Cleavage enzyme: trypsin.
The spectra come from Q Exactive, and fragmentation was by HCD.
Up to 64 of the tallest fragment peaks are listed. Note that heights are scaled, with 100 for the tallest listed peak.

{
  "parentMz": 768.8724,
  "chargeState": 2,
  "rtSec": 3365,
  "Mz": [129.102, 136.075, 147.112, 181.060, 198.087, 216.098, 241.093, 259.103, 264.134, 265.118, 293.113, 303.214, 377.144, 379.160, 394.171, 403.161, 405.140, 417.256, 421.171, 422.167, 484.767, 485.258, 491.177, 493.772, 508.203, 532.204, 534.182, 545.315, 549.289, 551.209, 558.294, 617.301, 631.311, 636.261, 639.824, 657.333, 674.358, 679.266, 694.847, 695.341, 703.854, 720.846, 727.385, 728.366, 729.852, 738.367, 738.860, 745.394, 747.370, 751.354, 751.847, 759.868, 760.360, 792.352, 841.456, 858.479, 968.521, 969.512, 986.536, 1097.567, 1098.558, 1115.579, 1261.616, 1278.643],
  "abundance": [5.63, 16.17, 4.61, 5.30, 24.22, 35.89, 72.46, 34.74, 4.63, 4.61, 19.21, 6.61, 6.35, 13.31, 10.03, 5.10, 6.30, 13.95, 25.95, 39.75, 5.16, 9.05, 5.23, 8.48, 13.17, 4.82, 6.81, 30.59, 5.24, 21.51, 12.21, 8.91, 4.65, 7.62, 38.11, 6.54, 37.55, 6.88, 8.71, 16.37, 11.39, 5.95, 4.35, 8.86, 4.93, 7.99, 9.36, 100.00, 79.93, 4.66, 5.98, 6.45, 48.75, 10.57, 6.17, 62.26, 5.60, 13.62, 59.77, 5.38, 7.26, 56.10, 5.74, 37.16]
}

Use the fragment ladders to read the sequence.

Neutral mass 1535.730 Da (precursor m/z 768.8724, 2+).

y ladder, starting at 19.018 for water plus a proton, read from the C-terminus:
y1 147.112: +128.094 = K
y2 303.214: +156.102 = R
y3 417.256: +114.042 = N
y4 545.315: +128.059 = Q
y5 674.358: +129.043 = E
y6 745.394: +71.036 = A
y7 858.479: +113.085 = L/I
y8 986.536: +128.057 = Q
y9 1115.579: +129.043 = E
y10 1278.643: +163.064 = Y
Last y ion to whole peptide (MH+): 258.09 = perhaps E + E

b series (read from the N-terminus; start 1.007, a proton):
b2 259.103: +258.096 = perhaps E + E
b3 422.167: +163.064 = Y
b4 551.209: +129.042 = E
b5 679.266: +128.057 = Q
b6 792.352: +113.086 = L/I

Result: <gap 258.096>YEQLAEQNRK, incomplete where a mass is shown. L = Leu or Ile.

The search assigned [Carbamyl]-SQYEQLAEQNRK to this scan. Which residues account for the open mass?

258.096 Da is [Carbamyl]-SQ, whose residues add up to 258.096.
Its calculated mass is 1535.733 Da, and the precursor gives 1535.730.

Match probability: 0.90
Fragment annotation:
- y1-H2O, 129.102
- imm Y, 136.075
- y1, 147.112
- b2-H2O, 241.093
- b2, 259.103
- YE-CO internal, 265.118
- YE internal, 293.113
- y2, 303.214
- a3, 394.171
- QYE-H2O internal, 403.161
- b3-NH3, 405.140
- y3, 417.256
- QYE internal, 421.171
- b3, 422.167
- y8-H2O²⁺, 484.767
- y8-NH3²⁺, 485.258
- y8²⁺, 493.772
- b4-NH3, 534.182
- y4, 545.315
- y9-H2O²⁺, 549.289
- b4, 551.209
- y9²⁺, 558.294
- y10-NH3²⁺, 631.311
- y10²⁺, 639.824
- y5-NH3, 657.333
- y5, 674.358
- b5, 679.266
- y11-H2O²⁺, 694.847
- y11-NH3²⁺, 695.341
- y11²⁺, 703.854
- y6-H2O, 727.385
- y6-NH3, 728.366
- y6, 745.394
- parent-H2O²⁺, 759.868
- parent-NH3²⁺, 760.360
- b6, 792.352
- y7-NH3, 841.456
- y7, 858.479
- y8-H2O, 968.521
- y8-NH3, 969.512
- y8, 986.536
- y9-H2O, 1097.567
- y9-NH3, 1098.558
- y9, 1115.579
- y10-NH3, 1261.616
- y10, 1278.643